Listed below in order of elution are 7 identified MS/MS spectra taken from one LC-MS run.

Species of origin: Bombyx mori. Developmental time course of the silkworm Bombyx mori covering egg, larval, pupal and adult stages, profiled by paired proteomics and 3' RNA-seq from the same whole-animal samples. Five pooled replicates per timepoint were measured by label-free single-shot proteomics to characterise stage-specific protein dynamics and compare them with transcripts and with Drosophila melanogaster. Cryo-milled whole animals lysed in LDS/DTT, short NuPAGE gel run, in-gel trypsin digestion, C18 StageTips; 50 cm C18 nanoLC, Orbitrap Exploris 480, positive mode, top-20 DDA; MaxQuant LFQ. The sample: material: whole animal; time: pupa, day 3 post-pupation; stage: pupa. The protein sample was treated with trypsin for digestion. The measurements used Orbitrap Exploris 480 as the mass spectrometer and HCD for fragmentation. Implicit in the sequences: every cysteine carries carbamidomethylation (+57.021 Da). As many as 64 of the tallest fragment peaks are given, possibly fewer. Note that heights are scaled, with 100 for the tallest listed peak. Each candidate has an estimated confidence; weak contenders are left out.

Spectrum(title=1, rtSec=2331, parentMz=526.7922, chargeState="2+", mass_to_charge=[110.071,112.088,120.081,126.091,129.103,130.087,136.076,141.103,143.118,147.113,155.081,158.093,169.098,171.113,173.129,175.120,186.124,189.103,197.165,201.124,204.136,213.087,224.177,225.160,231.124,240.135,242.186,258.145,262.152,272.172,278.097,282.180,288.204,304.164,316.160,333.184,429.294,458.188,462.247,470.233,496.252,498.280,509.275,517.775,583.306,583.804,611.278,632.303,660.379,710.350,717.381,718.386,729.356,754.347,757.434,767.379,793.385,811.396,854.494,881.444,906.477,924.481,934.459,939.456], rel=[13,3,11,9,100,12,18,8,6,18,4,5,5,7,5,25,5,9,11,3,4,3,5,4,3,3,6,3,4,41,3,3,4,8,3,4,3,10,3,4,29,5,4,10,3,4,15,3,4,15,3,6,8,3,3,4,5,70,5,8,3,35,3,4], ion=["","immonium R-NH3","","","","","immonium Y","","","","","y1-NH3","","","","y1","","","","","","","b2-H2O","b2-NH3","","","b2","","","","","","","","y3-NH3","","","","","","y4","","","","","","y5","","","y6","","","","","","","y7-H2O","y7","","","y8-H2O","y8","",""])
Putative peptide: KLTVDYSAR
ID confidence: 99%
Not ruled out: none found

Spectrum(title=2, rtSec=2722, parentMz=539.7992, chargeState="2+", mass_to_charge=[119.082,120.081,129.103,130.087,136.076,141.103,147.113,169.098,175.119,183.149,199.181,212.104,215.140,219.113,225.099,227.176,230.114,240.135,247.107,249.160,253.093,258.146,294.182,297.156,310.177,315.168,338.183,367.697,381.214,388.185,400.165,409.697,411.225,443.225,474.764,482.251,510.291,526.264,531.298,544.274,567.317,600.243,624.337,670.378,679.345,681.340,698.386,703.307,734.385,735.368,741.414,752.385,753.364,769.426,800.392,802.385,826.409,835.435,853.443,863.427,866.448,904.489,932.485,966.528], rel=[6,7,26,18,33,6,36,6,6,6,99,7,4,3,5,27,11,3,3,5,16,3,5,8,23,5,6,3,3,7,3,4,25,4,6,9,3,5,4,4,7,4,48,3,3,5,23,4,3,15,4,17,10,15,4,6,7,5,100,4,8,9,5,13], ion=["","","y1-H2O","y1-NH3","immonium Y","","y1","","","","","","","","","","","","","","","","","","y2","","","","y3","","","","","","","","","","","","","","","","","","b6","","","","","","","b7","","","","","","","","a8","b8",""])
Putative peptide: RALLEDAYK
ID confidence: 90%
Not ruled out: none found
Likely co-fragmented peptide: IITQGGVTYK [z=2] - 227.176 b2; 411.225 y3; 510.291 y4; 567.317 y5; 624.337 y6; 853.443 y8; 966.528 y9

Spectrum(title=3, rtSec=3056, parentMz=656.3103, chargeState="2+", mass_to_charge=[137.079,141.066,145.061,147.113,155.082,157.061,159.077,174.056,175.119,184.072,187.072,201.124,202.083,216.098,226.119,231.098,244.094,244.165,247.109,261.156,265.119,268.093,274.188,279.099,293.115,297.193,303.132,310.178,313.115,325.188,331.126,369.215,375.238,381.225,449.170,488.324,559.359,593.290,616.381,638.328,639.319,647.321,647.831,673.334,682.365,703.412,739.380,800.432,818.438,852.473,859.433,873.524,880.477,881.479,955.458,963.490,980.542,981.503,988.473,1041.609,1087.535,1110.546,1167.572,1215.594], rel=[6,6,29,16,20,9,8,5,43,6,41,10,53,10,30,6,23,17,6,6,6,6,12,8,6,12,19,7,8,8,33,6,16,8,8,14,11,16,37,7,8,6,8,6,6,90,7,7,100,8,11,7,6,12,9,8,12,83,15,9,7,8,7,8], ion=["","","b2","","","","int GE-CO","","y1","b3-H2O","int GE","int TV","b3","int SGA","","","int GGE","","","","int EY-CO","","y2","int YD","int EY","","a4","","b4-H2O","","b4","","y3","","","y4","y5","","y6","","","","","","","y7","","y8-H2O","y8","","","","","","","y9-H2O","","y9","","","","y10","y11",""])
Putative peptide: SGGEYDSGALTVR
ID confidence: 99%
Not ruled out: none found

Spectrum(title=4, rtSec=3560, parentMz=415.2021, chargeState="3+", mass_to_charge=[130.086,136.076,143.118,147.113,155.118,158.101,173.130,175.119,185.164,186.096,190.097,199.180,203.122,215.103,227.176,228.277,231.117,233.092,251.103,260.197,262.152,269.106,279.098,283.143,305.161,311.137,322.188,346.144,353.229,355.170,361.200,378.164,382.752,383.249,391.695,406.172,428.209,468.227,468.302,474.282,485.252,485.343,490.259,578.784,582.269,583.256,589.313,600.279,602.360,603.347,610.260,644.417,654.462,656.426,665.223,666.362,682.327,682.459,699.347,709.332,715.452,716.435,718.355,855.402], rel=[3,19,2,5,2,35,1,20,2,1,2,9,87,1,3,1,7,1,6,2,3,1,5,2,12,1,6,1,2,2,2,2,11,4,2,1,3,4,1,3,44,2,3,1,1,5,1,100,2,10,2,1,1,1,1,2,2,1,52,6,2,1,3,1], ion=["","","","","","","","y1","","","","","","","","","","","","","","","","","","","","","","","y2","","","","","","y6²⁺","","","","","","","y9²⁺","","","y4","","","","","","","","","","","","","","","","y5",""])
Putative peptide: SGIMHEVEWR
ID confidence: 90%
Not ruled out: none found

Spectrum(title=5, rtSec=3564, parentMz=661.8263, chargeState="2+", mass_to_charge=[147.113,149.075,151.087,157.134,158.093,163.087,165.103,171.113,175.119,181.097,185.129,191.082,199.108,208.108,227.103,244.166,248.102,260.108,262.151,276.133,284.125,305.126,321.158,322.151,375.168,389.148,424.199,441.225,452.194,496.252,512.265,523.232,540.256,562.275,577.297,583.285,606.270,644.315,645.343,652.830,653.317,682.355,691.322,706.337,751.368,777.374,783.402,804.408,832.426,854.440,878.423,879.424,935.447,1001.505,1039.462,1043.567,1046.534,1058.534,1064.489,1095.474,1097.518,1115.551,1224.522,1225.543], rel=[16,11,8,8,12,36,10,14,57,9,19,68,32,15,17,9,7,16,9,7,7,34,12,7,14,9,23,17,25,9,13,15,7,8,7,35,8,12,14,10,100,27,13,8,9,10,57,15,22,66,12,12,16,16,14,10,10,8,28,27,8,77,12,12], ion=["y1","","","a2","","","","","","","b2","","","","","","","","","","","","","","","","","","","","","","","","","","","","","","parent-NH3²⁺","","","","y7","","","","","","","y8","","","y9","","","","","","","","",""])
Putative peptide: IAVCQMTSVADK
ID confidence: 90%
Not ruled out: none found
Likely co-fragmented peptide: MQEMLEQMQR [z=2] - 175.119 y1; 260.108 b2; 389.148 b3; 562.275 y4; 691.322 y5; 804.408 y6; 935.447 y7; 1064.489 y8

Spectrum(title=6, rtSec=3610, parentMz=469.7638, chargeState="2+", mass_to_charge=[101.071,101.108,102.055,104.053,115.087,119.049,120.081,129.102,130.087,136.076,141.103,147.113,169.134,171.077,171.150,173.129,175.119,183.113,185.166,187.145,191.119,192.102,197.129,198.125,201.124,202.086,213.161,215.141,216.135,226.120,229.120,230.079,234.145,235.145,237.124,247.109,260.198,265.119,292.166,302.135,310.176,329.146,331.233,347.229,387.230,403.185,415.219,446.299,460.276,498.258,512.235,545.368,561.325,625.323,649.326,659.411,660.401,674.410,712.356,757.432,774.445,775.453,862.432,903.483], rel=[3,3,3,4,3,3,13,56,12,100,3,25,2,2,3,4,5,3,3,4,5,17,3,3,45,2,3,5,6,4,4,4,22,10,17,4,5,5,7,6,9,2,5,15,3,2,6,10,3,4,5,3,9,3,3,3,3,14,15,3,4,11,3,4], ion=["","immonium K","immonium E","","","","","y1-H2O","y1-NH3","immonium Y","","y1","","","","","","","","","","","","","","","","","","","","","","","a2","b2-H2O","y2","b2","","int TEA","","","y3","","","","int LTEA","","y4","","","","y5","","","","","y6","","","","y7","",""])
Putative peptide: YTLTEAIK
ID confidence: 99%
Not ruled out: none found

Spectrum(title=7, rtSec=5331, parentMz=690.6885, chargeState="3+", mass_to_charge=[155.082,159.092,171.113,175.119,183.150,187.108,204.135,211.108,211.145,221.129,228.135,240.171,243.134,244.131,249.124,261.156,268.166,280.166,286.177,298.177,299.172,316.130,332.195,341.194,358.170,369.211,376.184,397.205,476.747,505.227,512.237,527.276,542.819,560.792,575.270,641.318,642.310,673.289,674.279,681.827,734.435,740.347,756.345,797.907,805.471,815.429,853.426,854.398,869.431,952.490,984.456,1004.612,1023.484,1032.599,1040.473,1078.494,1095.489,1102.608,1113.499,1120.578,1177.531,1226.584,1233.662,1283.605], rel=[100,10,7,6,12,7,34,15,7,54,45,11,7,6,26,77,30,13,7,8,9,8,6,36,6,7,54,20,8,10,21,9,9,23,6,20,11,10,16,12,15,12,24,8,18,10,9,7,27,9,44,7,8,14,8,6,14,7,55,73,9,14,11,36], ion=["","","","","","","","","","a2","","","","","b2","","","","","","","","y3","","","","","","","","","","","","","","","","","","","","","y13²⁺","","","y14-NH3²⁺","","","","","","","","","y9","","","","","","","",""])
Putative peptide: TFVQFLQKDHFEAFGQK
ID confidence: 90%
Not ruled out: none found